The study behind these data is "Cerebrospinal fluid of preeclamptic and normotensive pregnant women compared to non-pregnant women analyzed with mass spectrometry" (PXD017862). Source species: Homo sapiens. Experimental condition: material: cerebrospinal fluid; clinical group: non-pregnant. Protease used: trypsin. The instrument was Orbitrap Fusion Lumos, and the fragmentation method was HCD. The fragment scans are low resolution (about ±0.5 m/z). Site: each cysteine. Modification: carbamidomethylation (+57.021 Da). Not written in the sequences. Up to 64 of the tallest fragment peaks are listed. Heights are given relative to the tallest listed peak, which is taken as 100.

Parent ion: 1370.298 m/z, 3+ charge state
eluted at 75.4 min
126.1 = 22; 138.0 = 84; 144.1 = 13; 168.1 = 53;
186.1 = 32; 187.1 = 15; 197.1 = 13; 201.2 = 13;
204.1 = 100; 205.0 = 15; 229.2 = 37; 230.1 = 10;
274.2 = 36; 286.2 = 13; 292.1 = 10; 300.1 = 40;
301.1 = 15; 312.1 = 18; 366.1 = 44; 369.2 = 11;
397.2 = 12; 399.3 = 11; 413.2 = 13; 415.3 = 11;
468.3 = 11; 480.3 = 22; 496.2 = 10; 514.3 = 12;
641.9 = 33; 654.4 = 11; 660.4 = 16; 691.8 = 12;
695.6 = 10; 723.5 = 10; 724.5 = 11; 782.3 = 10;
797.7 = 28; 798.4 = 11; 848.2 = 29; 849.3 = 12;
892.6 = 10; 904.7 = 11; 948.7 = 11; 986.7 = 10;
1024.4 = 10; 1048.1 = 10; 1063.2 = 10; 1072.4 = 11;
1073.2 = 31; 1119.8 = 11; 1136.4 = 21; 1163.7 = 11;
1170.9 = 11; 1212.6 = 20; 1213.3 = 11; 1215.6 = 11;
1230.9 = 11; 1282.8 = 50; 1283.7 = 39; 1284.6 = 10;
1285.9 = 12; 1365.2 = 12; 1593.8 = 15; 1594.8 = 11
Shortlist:
- VEAVDADCSPQFSQ[+0.9840]ICSYEIITPDVPFTVDKDGYIK with an M+1 precursor (30%)
- VEAVDADCSPQ[+0.9840]FSQ[+0.9840]ICSYEIITPDVPFTVDKDGYIK (25%)
- VEAVDADCSPQ[+0.9840]FSQICSYEIITPDVPFTVDKDGYIK with an M+1 precursor (15%)
Precursor neutral mass: 4107.872 Da (M+1 peak)
Peak labels (best match): 1282.8 -> y11; 300.1 -> b3; 1283.7 -> y11 iso1; 229.2 -> b2; 641.9 -> y11(2+); 848.2 -> y15(2+); 797.7 -> y14(2+); 480.3 -> y4; 1593.8 -> y14; 201.2 -> a2; 514.3 -> b5; 399.3 -> b4; 1594.8 -> y14 iso1; 1230.9 -> y21(2+); 904.7 -> y16(2+); 723.5 -> y6